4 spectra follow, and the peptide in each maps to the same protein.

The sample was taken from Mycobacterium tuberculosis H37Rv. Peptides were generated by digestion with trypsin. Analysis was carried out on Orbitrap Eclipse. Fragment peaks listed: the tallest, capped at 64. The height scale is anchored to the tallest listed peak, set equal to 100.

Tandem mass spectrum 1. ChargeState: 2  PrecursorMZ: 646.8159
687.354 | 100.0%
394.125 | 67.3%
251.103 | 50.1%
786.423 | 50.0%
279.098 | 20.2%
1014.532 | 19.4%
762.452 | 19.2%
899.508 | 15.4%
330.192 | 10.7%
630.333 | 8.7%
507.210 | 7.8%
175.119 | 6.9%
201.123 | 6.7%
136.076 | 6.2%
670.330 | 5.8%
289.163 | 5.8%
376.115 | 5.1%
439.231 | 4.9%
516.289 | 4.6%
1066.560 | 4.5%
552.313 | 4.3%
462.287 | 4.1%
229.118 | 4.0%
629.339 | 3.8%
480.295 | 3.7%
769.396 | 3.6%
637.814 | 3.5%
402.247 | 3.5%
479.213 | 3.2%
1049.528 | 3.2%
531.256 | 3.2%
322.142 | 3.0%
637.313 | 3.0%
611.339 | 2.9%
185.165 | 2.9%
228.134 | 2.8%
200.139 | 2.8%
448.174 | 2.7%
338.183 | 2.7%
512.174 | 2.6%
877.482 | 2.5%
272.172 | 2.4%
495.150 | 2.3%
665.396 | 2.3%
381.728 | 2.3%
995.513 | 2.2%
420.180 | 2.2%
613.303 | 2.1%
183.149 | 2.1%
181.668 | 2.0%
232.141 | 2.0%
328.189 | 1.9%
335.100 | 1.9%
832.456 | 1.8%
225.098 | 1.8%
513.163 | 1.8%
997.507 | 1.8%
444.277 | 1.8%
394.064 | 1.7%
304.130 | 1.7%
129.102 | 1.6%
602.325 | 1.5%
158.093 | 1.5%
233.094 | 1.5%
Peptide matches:
- DYDLVGNNLGGR - 0.99
Interpreted peaks: 175.119 -> y1, 232.141 -> y2, 289.163 -> y3, 402.247 -> y4, 516.289 -> y5, 630.333 -> y6, 687.354 -> y7, 786.423 -> y8, 899.508 -> y9, 1014.532 -> y10, 279.098 -> b2, 394.125 -> b3, 507.210 -> b4, 158.093 -> y1-NH3, 613.303 -> y6-NH3, 670.330 -> y7-NH3, 769.396 -> y8-NH3, 997.507 -> y10-NH3, 376.115 -> b3-H2O, 251.103 -> a2, 479.213 -> a4, 637.814 -> precursor-H2O^2, 200.139 -> int NL-CO, 201.123 -> int DL-CO, 228.134 -> int NL, 229.118 -> int DL, 328.189 -> int DLV, 136.076 -> Y immonium

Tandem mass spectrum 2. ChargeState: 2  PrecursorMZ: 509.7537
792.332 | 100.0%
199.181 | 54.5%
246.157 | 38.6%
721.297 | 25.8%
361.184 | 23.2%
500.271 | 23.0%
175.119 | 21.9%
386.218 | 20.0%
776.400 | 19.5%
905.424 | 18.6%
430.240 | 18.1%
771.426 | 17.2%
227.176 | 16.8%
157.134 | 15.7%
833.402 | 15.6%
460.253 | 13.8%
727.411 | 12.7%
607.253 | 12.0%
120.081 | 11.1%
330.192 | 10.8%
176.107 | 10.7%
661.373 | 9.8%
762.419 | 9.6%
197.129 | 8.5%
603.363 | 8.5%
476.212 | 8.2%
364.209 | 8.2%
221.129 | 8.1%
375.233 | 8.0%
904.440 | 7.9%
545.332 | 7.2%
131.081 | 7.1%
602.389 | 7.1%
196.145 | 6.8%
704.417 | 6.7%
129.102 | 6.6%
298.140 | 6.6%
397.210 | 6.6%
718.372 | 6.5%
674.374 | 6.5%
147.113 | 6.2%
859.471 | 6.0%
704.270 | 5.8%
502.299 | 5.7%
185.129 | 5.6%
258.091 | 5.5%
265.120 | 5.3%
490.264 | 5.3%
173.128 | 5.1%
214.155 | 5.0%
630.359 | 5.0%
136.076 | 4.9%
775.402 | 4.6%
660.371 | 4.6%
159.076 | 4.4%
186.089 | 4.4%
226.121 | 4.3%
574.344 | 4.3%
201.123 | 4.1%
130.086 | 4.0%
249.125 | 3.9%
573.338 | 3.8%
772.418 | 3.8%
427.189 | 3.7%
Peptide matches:
- LLANMDDAR - 0.99
Interpreted peaks: 175.119 -> y1, 246.157 -> y2, 361.184 -> y3, 476.212 -> y4, 607.253 -> y5, 721.297 -> y6, 792.332 -> y7, 905.424 -> y8, 227.176 -> b2, 704.270 -> y6-NH3, 199.181 -> a2, 157.134 -> int LA-CO, 185.129 -> int LA, 186.089 -> int AN
Probable co-eluting peptide: QLDSIVGER, charge 2, m/z 508.77; its peaks: 460.253 -> y4, 573.338 -> y5, 660.371 -> y6, 775.402 -> y7

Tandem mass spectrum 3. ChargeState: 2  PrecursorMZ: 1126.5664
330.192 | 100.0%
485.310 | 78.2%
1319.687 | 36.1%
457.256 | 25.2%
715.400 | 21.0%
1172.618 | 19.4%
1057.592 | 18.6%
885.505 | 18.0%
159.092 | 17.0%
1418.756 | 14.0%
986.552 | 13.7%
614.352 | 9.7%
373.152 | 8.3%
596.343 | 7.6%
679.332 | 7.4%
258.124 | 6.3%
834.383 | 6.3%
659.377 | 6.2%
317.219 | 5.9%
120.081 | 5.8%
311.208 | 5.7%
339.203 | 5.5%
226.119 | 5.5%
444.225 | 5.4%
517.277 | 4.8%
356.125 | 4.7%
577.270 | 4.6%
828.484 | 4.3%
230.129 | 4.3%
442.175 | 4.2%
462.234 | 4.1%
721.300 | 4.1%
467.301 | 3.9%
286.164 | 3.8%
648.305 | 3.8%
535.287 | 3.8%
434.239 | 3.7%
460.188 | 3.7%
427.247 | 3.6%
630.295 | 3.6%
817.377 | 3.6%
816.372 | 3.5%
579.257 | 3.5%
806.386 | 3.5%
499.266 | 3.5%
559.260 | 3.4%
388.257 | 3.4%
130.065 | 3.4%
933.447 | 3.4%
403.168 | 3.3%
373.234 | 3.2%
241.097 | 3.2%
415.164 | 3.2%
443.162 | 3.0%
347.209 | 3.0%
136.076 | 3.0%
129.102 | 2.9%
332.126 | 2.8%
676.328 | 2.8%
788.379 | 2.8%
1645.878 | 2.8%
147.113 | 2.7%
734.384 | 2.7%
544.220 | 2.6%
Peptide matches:
- WADSFGGLVFDATGITEPAGLK - 0.99
Interpreted peaks: 147.113 -> y1, 317.219 -> y3, 388.257 -> y4, 485.310 -> y5, 614.352 -> y6, 715.400 -> y7, 828.484 -> y8, 885.505 -> y9, 986.552 -> y10, 1057.592 -> y11, 1172.618 -> y12, 1319.687 -> y13, 1418.756 -> y14, 1645.878 -> y17, 258.124 -> b2, 373.152 -> b3, 460.188 -> b4, 721.300 -> b7, 834.383 -> b8, 933.447 -> b9, 129.102 -> y1-H2O, 596.343 -> y6-H2O, 442.175 -> b4-H2O, 816.372 -> b8-H2O, 230.129 -> a2, 806.386 -> a8, 226.119 -> int PAG, 339.203 -> int PAGL, 120.081 -> F immonium, 159.092 -> W immonium, 817.377 -> b8-H2O isotope

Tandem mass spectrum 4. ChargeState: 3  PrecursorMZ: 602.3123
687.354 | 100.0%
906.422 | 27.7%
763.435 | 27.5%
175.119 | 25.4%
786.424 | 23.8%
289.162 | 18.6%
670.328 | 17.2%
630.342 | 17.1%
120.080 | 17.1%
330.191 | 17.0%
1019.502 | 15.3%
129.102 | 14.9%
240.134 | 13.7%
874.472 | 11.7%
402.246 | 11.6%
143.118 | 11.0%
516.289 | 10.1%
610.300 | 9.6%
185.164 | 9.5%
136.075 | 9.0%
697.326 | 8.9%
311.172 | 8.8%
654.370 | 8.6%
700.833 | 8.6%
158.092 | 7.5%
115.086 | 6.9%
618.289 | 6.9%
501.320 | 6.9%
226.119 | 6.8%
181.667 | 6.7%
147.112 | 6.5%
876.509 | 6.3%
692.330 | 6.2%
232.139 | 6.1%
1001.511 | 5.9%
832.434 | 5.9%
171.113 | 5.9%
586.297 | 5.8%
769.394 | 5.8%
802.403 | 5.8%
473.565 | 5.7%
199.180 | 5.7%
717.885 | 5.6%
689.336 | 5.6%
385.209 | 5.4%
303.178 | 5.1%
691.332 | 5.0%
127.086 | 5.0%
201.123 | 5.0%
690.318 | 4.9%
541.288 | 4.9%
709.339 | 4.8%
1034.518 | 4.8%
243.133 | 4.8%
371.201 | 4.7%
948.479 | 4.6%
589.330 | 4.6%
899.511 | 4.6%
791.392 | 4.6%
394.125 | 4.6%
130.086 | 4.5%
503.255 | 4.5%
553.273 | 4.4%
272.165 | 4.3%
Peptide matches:
- AALEKDYDLVGNNLGGR - 0.99
Interpreted peaks: 175.119 -> y1, 232.139 -> y2, 289.162 -> y3, 402.246 -> y4, 516.289 -> y5, 687.354 -> y7, 786.424 -> y8, 899.511 -> y9, 385.209 -> b4, 791.392 -> b7, 906.422 -> b8, 1019.502 -> b9, 158.092 -> y1-NH3, 670.328 -> y7-NH3, 769.394 -> y8-NH3, 115.086 -> a2, 143.118 -> int LG-CO, 171.113 -> int LG, 243.133 -> int LE, 394.125 -> int DYD, 136.075 -> Y immonium

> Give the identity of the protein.
3-oxoacyl-[acyl-carrier-protein] reductase [NADH] (fabG4, I6Y778).

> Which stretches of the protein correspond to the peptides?
AALEKDYDLVGNNLGGR (62-78), DYDLVGNNLGGR (67-78), WADSFGGLVFDATGITEPAGLK (79-100), LLANMDDAR (303-311).

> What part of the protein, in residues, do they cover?
Residues covered: 48; residues in the protein: 454; coverage: 11%.